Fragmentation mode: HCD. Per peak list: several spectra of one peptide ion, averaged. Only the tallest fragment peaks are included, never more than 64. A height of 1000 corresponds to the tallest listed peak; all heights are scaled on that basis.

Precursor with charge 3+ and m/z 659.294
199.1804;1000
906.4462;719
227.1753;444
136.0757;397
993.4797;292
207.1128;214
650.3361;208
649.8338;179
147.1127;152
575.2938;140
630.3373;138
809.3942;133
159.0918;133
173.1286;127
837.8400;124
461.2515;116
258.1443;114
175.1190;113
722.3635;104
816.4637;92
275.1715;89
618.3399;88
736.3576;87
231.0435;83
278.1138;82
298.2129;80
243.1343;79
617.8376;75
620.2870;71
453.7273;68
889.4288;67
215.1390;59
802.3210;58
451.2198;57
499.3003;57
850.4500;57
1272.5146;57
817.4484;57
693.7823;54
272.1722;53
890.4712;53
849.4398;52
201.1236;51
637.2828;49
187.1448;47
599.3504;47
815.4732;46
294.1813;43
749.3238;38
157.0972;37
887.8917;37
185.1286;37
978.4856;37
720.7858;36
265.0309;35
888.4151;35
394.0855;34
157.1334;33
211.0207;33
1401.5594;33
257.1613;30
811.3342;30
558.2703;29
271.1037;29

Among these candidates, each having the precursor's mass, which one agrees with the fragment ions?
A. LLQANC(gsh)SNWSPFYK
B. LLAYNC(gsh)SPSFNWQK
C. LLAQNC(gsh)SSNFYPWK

B
Number of matched b and y ions: 3 for A, 11 for B and 3 for C.

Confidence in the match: 0.99
Fragment assignments: y1 = 147.1127, y2 = 275.1715, y3 = 461.2515, y4 = 575.2938, y5 = 722.3635, y6 = 809.3942, y7 = 906.4462, y7(2+) = 453.7273, y8 = 993.4797, b2 = 227.1753, b3 = 298.2129, y2-H2O = 257.1613, y2-NH3 = 258.1443, y7-NH3 = 889.4288, a2 = 199.1804, LA-CO internal = 157.1334, LA internal = 185.1286, YN internal = 278.1138, imm. Y = 136.0757, imm. W = 159.0918